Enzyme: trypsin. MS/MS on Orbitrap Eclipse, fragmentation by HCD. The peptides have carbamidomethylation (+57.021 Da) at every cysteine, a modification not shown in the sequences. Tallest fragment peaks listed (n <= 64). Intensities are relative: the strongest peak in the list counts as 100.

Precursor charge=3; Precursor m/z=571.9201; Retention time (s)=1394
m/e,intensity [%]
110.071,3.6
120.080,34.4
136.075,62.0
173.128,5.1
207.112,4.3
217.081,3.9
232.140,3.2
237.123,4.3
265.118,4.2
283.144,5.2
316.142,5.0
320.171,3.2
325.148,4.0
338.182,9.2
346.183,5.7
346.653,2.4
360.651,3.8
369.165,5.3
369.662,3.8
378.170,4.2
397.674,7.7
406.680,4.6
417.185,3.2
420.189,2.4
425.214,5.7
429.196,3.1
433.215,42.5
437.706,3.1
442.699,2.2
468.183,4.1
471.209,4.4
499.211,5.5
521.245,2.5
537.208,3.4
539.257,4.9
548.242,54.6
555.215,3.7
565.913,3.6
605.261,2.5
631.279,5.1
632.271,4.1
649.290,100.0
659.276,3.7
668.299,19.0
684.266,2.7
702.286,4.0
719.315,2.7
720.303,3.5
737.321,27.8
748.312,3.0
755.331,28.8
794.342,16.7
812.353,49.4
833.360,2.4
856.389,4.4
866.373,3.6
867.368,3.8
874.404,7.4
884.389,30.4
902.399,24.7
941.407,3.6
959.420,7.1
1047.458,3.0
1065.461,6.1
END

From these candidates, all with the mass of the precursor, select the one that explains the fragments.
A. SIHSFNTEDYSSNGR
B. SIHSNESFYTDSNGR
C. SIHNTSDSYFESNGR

B: SIHSNESFYTDSNGR. Count of matched b and y ions: 5 for A, 17 for B and 7 for C.

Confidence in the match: confident
Explained peaks: 110.071 (immonium H), 120.080 (immonium F), 136.075 (immonium Y), 173.128 (a2), 217.081 (int. ES), 232.140 (y2), 237.123 (int. YT-CO), 265.118 (int. YT), 316.142 (y6-H2O²⁺), 320.171 (b3-H2O), 325.148 (y6²⁺), 338.182 (b3), 346.183 (y3), 369.165 (b7-H2O²⁺), 378.170 (b7²⁺), 397.674 (y7-H2O²⁺), 406.680 (y7²⁺), 425.214 (b4), 433.215 (y4), 442.699 (b8-H2O²⁺), 468.183 (int. HSNE), 471.209 (y8-H2O²⁺), 521.245 (b5-H2O), 539.257 (b5), 548.242 (y5), 565.913 (parent-H2O³⁺), 631.279 (y6-H2O), 649.290 (y6), 668.299 (b6), 737.321 (b7-H2O), 748.312 (y13-H2O²⁺), 755.331 (b7), 794.342 (y7-H2O), 812.353 (y7), 874.404 (a8), 884.389 (b8-H2O), 902.399 (b8), 941.407 (y8-H2O), 959.420 (y8), 1047.458 (b9-H2O), 1065.461 (b9)